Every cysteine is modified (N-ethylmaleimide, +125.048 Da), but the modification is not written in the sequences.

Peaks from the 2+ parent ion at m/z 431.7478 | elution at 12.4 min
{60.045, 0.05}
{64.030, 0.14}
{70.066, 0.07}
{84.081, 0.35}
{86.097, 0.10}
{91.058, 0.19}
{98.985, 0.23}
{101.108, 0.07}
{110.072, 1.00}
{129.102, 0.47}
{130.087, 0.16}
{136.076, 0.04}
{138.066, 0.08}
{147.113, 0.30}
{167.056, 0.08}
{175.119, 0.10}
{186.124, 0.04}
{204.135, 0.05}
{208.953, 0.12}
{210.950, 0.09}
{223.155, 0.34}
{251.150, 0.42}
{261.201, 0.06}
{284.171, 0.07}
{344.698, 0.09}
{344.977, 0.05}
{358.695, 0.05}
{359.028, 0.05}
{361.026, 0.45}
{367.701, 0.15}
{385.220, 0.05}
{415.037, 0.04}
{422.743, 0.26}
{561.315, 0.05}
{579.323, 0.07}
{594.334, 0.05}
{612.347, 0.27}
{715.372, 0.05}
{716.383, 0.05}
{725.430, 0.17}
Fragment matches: 147.11 -> y1 +K | 284.17 -> y2 +H | 385.22 -> y3 +T | 612.35 -> y5 +IN | 725.43 -> y6 +L | 251.15 -> b2 +HL | 579.32 -> b5 +INT | 716.38 -> b6 +H | 358.70 -> b6++ | 129.10 -> y1-H2O | 130.09 -> y1-NH3 | 594.33 -> y5-H2O | 561.32 -> b5-H2O | 223.16 -> a2 | 422.74 -> precursor-H2O++ | 84.08 -> imm(K-NH3) | 86.10 -> imm(L/I) | 101.11 -> imm(K) | 110.07 -> imm(H)
ID: HLINTHK
ID confidence: 0.99
Next best: n/a
Formula: C38H63N13O10
Precursor mass error: -1.2 ppm

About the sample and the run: Species: Drosophila melanogaster. The enzyme used for digestion was trypsin. The measurements used Q Exactive Plus as the mass spectrometer and HCD for fragmentation.